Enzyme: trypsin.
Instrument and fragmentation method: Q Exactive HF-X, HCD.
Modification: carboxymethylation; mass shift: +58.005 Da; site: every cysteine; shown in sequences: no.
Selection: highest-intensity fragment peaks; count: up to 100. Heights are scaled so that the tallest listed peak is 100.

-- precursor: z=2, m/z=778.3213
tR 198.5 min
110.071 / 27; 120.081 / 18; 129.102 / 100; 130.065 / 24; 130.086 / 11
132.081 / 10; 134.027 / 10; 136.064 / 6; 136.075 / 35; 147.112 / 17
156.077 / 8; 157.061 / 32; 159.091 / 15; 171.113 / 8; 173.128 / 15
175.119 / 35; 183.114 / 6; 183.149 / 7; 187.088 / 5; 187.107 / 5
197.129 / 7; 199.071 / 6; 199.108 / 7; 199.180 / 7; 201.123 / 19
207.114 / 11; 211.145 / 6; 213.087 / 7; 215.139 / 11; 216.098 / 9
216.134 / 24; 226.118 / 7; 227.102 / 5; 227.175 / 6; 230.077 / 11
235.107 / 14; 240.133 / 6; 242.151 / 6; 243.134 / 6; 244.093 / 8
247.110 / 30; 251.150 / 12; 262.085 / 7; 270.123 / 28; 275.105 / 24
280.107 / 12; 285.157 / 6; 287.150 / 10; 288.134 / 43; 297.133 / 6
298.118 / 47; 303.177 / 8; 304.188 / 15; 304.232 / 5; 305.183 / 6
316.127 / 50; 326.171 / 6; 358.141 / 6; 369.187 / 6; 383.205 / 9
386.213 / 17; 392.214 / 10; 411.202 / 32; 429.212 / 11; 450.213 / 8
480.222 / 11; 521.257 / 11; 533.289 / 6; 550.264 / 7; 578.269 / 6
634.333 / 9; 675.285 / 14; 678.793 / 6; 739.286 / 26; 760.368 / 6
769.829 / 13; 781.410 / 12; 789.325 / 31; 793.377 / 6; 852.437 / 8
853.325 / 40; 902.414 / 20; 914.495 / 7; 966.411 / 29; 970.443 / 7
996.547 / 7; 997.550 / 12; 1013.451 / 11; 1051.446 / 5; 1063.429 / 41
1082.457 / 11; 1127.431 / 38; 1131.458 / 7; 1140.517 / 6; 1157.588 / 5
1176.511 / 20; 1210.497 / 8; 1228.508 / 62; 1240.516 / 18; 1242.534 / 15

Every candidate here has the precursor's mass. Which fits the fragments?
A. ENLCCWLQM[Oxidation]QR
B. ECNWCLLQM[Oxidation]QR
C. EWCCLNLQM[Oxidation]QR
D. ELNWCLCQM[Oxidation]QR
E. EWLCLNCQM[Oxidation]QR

E, i.e. EWLCLNCQM[Oxidation]QR. b and y ions that find a matching peak: 5 for A, 4 for B, 6 for C, 6 for D and 11 for E.

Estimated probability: 0.99
Peaks accounted for:
mz,ion
159.091,immonium W
175.119,y1
288.134,a2
298.118,b2-H2O
303.177,y2
316.127,b2
386.213,y3-CH4SO
411.202,b3-H2O
429.212,b3
450.213,y3
578.269,y4
675.285,y5-CH4SO
739.286,y5
789.325,y6-CH4SO
853.325,y6
902.414,y7-CH4SO
966.411,y7
1063.429,y8-CH4SO
1127.431,y8
1176.511,y9-CH4SO
1240.516,y9